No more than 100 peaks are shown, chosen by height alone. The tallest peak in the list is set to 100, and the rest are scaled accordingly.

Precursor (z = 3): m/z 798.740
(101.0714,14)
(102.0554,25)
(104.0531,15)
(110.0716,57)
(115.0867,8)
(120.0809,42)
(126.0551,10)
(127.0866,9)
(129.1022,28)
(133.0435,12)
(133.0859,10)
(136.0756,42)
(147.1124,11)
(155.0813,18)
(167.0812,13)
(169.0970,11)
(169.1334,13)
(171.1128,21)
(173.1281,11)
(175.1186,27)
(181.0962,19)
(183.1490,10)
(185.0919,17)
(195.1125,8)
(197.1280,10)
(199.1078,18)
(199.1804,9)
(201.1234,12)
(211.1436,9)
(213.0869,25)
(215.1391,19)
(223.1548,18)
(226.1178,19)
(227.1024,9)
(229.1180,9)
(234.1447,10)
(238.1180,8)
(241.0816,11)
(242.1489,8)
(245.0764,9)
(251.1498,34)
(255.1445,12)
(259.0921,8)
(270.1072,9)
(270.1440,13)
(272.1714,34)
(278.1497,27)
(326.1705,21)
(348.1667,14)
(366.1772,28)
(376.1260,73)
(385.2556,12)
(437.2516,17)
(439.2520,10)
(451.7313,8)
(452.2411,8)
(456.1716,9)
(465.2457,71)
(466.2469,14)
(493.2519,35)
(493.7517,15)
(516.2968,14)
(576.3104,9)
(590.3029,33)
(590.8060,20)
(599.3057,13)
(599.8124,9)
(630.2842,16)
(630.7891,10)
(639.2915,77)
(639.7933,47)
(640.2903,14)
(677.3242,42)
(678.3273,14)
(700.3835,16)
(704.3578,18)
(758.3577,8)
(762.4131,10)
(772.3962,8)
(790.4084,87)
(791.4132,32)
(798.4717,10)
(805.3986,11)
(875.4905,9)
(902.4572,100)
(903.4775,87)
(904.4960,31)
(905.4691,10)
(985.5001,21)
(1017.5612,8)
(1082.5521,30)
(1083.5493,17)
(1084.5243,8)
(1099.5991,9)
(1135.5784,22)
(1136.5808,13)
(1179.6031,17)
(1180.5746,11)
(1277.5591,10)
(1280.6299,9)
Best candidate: HLDVPDIIITPPT[+79.9663]PTGMMLPR
ID confidence: confident
Mods: phosphorylation on T13 | Molecular formula: C104H173N26O32PS2 | Calculated mass: 2393.1888 Da | Intensity explained: 65% | Protein: Uncharacterized protein C16orf74 (C16orf74, Q96GX8) | Taxon: Homo sapiens | Precursor neutral mass: 2393.198 Da | Order not shown by the fragments: H1-L2, P5-D6, I8-T10, P11-T13, G16-M17
Annotation: 175.1186 (y1) | 272.1714 (y2) | 385.2556 (y3) | 516.2968 (y4) | 704.3578 (y6) | 805.3986 (y7) | 902.4572 (y8) | 451.7313 (y8^2) | 639.2915 (y11^2) | 251.1498 (b2) | 366.1772 (b3) | 465.2457 (b4) | 677.3242 (b6) | 790.4084 (b7) | 255.1445 (y2-17) | 985.5001 (y9-98) | 493.2519 (y9-98^2) | 1082.5521 (y10-98) | 1179.6031 (y11-98) | 590.3029 (y11-98^2) | 630.2842 (y11-18^2) | 348.1667 (b3-18) | 772.3962 (b7-18) | 223.1548 (a2) | 437.2516 (a4) | 762.4131 (a7) | 169.1334 (int. VP-28) | 171.1128 (int. TP-28) | 181.0962 (int. TP-18) | 183.1490 (int. LP-28) | 185.0919 (int. PD-28) | 195.1125 (int. PP) | 197.1280 (int. VP) | 199.1078 (int. TP) | 201.1234 (int. LD-28) | 211.1436 (int. LP) | 213.0869 (int. PD) | 215.1391 (int. IT) | 229.1180 (int. LD) | 326.1705 (int. PDI) | 376.1260 (int. PPT[+79.9663]) | 439.2520 (int. PDII) | 104.0531 (immonium M) | 110.0716 (immonium H) | 466.2469 (b4 M+1) | 493.7517 (y9-98^2 M+1) | 590.8060 (y11-98^2 M+1) | 630.7891 (y11-18^2 M+1) | 639.7933 (y11^2 M+1) | 640.2903 (y11^2 M+2) | 678.3273 (b6 M+1) | 791.4132 (b7 M+1) | 1083.5493 (y10-98 M+1)

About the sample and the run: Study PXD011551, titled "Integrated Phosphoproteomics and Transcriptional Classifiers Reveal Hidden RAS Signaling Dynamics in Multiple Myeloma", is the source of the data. Material from Homo sapiens was analysed. Experimental condition: health: multiple myeloma; strain: AMO-1; extract: phosphopeptide enrichment (Fe3+-IMAC). Protein digestion was performed with trypsin. MS/MS on Q Exactive Plus, fragmentation by HCD.